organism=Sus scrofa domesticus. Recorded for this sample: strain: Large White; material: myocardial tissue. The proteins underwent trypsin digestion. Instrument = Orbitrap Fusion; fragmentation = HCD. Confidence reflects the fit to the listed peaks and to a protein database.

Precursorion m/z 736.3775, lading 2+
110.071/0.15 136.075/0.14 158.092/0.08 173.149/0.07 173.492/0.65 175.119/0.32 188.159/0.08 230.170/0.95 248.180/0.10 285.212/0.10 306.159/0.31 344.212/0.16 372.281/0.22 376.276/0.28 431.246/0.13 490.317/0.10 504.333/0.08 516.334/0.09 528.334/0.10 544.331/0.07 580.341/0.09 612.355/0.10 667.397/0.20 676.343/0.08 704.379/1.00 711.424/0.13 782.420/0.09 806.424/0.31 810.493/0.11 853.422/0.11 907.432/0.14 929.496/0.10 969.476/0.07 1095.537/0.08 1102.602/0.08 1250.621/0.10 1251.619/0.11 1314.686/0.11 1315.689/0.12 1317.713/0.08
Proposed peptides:
1. [TMT6plex]-M[Oxidation]IEGVVYEMR (99%)
Modified residues: a TMT 6/10/11-plex tag on the N-terminus and oxidation on M1 | Chemical formula: C61[13C]4H107N14[15N]O19S2 | Calculated mass: 1470.7414 Da | Cleavages seen: 3 of 9 | Residues the ladder does not order: M1-E3, G4-E8
What each peak is: 175.12 = y1+ | 306.16 = y2+ | 853.42 = y7+ | 158.09 = y1-NH3+ | 612.36 = b4-CH4SO+ | 711.42 = b5-CH4SO+ | 810.49 = b6-CH4SO+ | 1102.60 = b8-CH4SO+ | 704.38 = precursor-CH4SO++ | 136.08 = imm. Y | 230.17 = tag ion
Another precursor seems to contribute: [TMT6plex]-NSLFDYQK[TMT6plex] [z=2] - 376.28 = y1+ | 431.25 = b2+ | 504.33 = y2+ | 544.33 = b3+ | 667.40 = y3+ | 782.42 = y4+ | 806.42 = b5+ | 929.50 = y5+